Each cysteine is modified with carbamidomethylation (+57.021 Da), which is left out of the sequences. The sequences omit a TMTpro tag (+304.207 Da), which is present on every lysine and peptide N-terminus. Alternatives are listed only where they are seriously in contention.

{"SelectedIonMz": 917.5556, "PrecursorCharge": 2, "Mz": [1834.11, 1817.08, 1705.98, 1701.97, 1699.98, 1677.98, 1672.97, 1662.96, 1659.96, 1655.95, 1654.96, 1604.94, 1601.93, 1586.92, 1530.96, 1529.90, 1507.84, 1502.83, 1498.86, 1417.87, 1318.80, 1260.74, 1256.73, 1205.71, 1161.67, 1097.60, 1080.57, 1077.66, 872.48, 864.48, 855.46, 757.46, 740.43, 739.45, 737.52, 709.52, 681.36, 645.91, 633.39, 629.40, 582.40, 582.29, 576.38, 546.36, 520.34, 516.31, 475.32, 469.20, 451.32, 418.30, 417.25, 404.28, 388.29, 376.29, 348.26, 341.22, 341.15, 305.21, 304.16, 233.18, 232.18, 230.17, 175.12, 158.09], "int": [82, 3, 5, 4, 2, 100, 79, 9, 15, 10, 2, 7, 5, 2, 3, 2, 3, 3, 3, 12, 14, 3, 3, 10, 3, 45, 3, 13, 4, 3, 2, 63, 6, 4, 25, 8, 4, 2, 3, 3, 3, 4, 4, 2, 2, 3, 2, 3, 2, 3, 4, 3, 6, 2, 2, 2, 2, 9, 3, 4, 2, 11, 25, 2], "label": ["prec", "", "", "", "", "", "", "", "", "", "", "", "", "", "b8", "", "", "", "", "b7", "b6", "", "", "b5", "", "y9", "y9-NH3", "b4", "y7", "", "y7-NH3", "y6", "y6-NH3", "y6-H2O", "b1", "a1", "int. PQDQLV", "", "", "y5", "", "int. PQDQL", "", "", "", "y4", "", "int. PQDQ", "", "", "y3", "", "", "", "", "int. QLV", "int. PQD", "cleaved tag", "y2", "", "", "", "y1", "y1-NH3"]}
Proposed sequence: KPQDQLVIER (firm, 99%)
Elemental formula: C69[13C]14H142N18[15N]4O23 | Share of listed intensity explained: 53% | Bond coverage: 8 of 9 | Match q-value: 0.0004 | Protein: LIM domain only protein 7 (LMO7, Q8WWI1) | Residues: 1337-1346 | Protein's organism: Homo sapiens | Precursor neutral mass: 1833.097 Da | Residues the ladder does not order: P2-Q3

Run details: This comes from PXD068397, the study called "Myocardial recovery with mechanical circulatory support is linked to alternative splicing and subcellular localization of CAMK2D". Material from Homo sapiens was analysed. Proteins were digested with trypsin. For these measurements the instrument was Q Exactive HF-X. Processing: isotope clusters collapsed and converted to charge 1; other peaks left as measured.